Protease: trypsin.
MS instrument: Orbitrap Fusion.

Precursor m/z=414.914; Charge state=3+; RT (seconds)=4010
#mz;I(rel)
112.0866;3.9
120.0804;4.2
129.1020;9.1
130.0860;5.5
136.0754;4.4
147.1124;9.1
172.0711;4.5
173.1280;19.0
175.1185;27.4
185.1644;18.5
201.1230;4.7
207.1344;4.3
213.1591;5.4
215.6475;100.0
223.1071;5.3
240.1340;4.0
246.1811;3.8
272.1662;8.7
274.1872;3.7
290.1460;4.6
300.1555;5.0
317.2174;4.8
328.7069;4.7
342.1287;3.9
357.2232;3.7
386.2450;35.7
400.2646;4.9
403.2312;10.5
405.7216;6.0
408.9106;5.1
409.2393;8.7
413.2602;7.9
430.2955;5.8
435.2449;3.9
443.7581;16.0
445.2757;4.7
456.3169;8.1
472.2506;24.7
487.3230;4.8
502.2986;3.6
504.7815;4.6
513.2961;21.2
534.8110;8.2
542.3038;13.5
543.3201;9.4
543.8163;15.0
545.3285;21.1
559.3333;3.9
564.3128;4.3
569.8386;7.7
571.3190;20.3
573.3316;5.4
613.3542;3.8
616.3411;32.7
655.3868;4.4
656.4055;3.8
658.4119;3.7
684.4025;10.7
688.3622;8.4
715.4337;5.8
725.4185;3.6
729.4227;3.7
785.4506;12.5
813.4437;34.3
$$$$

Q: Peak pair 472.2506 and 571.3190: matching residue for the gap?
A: The observed gap, 99.0684, agrees with the residue mass of valine (V), 99.0684.

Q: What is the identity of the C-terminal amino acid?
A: The residue is arginine (R).

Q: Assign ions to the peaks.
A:
- 175.1185: y1 +R
- 215.6475: y3++ +VR
- 559.3333: y4 +E
- 386.2450: y6++ +VL
- 443.7581: y7++ +D
- 201.1230: b2 +SL
- 357.2232: b3 +R
- 472.2506: b4 +D
- 571.3190: b5 +V
- 684.4025: b6 +L
- 813.4437: b7 +E
- 534.8110: b9++ +VR
- 413.2602: y3-NH3
- 207.1344: y3-NH3++
- 542.3038: y4-NH3
- 655.3868: y5-NH3
- 435.2449: y7-NH3++
- 513.2961: y8-NH3++
- 569.8386: y9-NH3++
- 173.1280: a2
- 543.3201: a5
- 656.4055: a6
- 785.4506: a7
- 408.9106: p-H2O+++
- 409.2393: p-NH3+++
- 185.1644: int VL-CO
- 213.1591: int VL
- 112.0866: imm(R-NH3)

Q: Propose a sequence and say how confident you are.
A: SLRDVLEVRR (0.99)

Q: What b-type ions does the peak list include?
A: b2, b3, b4, b5, b6, b7 and b9.

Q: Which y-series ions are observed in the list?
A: y1, y3, y4, y6 and y7.

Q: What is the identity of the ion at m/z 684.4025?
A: The ion b6 gives the peak at m/z 684.4025; it corresponds to the first 6 residues (SLRDVL), charge 1+.

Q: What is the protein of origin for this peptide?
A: DNA-binding GntR family transcriptional regulator (ABID13_002867, A0ABV2FZH7, Enterocloster citroniae), residues 84 to 93 (other genes whose proteins hold it: 3).